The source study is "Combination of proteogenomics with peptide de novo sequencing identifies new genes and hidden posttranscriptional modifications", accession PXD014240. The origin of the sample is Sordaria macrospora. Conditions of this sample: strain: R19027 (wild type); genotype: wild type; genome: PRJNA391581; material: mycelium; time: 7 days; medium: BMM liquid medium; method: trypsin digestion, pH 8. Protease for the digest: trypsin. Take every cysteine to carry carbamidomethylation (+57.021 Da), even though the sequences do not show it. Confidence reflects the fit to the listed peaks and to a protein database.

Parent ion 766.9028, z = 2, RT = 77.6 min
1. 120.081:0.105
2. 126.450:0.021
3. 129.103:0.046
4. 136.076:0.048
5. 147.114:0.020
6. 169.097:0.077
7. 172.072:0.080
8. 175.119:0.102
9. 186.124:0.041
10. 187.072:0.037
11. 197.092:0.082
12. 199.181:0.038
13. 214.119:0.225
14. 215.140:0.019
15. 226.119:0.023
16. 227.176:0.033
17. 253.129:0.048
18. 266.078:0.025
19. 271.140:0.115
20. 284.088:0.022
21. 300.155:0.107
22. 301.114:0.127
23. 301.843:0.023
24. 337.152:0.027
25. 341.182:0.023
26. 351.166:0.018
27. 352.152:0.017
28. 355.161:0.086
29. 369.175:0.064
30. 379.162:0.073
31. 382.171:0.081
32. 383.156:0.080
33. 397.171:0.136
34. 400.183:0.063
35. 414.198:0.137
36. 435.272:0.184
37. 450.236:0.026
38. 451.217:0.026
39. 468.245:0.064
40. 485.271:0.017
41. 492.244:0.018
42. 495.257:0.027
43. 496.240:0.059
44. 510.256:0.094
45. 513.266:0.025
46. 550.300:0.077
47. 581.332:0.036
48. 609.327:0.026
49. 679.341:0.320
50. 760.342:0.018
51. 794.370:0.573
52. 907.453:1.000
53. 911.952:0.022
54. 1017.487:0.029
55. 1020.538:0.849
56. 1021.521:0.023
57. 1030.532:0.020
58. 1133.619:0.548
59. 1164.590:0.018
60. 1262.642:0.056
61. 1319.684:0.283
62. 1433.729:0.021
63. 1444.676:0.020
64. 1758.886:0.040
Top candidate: VNGELLLDEDFLR (prob. 99%)
Precursor mass error: +1.8 ppm | Order taken from the database: F11-L12
Annotation: y1 at 175.12; y3 at 435.27; y4 at 550.30; y5 at 679.34; y6 at 794.37; y7 at 907.45; y8 at 1020.54; y9 at 1133.62; y11 at 1319.68; y12 at 1433.73; b2 at 214.12; b3 at 271.14; b4 at 400.18; b5 at 513.27; b2-NH3 at 197.09; b3-H2O at 253.13; b4-H2O at 382.17; b4-NH3 at 383.16; b5-H2O at 495.26; b5-NH3 at 496.24; b6-NH3 at 609.33; a2 at 186.12; a5 at 485.27; internal NG at 172.07; internal GE at 187.07; internal LL-CO at 199.18; internal LL at 227.18; internal GEL at 300.16; internal NGE at 301.11; internal NGEL at 414.20; imm. F at 120.08